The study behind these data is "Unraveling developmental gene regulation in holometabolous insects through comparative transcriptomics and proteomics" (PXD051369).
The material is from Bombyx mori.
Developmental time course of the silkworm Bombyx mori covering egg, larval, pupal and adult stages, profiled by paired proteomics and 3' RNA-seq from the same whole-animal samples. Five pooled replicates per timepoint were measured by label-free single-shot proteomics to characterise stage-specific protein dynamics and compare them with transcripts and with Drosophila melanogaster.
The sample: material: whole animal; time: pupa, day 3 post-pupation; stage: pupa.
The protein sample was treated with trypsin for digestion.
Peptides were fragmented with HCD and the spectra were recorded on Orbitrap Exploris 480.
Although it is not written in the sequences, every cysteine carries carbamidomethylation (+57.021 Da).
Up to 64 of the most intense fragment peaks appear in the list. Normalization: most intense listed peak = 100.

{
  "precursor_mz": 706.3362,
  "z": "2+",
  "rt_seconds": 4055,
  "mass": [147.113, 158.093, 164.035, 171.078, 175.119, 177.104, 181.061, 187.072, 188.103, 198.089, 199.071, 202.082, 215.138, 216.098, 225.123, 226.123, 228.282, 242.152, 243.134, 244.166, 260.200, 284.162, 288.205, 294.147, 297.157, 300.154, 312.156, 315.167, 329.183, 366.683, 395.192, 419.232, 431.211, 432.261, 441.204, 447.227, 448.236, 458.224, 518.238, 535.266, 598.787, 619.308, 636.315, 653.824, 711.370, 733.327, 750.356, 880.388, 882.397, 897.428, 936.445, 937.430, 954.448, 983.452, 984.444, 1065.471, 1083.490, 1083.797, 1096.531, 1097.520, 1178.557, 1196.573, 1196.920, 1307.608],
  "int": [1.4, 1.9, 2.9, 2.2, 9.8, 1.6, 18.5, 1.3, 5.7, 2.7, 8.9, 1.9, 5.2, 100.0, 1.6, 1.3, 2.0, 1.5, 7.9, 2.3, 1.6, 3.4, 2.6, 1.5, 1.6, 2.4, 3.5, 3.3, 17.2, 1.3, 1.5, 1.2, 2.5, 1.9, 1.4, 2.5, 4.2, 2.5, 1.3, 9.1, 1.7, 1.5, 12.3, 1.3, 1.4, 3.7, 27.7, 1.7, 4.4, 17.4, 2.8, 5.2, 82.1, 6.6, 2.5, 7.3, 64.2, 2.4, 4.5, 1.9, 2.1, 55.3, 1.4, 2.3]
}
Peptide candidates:
* SQLEGFNTSCLR	99%
Modified residues: only the fixed ones
Molecular formula: C58H94N18O21S
Precursor error: +1.2 ppm
Protein: Thymosin beta (733028, A0A8R2M5U8)
Protein's organism: Bombyx mori
Precursor neutral mass: 1410.658 Da
Order not shown by the fragments: S1-Q2
Matched peaks:
175.119,y1
288.205,y2
448.236,y3
535.266,y4
636.315,y5
750.356,y6
897.428,y7
954.448,y8
1083.490,y9
1196.573,y10
598.787,y10(2+)
216.098,b2
329.183,b3
458.224,b4
158.093,y1-NH3
431.211,y3-NH3
518.238,y4-NH3
733.327,y6-NH3
936.445,y8-H2O
937.430,y8-NH3
1065.471,y9-H2O
1178.557,y10-H2O
1307.608,y11-NH3
198.089,b2-H2O
199.071,b2-NH3
312.156,b3-NH3
441.204,b4-NH3
188.103,a2
187.072,int EG
215.138,int LE-CO
225.123,int LE-H2O
242.152,int QL
243.134,int LE
300.154,int LEG
447.227,int LEGF